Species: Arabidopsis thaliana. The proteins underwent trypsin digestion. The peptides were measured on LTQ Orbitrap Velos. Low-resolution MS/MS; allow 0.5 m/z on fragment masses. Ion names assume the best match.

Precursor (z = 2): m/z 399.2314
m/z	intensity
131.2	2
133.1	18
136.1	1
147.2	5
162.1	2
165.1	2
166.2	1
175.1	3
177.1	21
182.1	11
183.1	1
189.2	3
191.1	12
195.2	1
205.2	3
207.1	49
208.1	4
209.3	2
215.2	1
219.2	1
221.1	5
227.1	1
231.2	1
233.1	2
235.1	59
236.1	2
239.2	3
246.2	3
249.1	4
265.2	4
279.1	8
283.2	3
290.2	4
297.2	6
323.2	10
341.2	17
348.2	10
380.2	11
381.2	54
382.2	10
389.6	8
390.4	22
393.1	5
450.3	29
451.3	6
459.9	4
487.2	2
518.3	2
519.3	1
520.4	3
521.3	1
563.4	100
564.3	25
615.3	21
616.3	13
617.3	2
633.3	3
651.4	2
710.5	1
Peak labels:
147.2,y1
207.1,a2
235.1,b2
246.2,y2
348.2,b3
390.4,prec-H2O++
450.3,y4
451.3,y4 isotope
563.4,y5
564.3,y5 isotope
633.3,b6-H2O
Possible peptides:
#1 SFLGFVK, fairly confident
Chemical formula: C40H60N8O9
Precursor neutral mass: 796.448 Da
Order taken from the database: S1-F2, G4-F5